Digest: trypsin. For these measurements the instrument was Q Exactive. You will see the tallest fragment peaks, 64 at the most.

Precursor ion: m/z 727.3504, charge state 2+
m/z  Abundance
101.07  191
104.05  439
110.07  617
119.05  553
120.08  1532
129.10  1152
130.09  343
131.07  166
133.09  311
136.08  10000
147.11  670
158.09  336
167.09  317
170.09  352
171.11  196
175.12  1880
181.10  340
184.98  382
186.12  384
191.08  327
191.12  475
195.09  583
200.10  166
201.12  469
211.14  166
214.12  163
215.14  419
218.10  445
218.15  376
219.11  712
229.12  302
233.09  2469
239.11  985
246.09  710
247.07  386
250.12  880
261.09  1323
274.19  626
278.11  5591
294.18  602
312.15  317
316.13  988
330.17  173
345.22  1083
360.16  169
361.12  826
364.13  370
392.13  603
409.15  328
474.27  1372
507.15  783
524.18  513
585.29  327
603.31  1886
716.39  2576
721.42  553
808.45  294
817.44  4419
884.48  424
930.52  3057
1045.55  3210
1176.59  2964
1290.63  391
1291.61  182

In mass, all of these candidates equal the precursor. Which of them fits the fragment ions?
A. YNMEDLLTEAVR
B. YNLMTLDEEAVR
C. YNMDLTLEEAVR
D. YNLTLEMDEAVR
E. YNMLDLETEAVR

C, sequence YNMDLTLEEAVR. Matched b and y fragment ions: 9 for A, 8 for B, 14 for C, 7 for D and 10 for E.

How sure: 99%
Annotation: 175.12 y1 | 274.19 y2 | 345.22 y3 | 474.27 y4 | 603.31 y5 | 716.39 y6 | 817.44 y7 | 930.52 y8 | 1045.55 y9 | 1176.59 y10 | 1290.63 y11 | 278.11 b2 | 409.15 b3 | 524.18 b4 | 158.09 y1-NH3 | 585.29 y5-H2O | 261.09 b2-NH3 | 392.13 b3-NH3 | 507.15 b4-NH3 | 250.12 a2 | 171.11 internal-AV | 201.12 internal-DL-CO | 215.14 internal-LT | 218.10 internal-NM-CO | 229.12 internal-DL | 246.09 internal-NM | 247.07 internal-MD | 360.16 internal-MDL | 361.12 internal-NMD | 104.05 imm(M) | 136.08 imm(Y)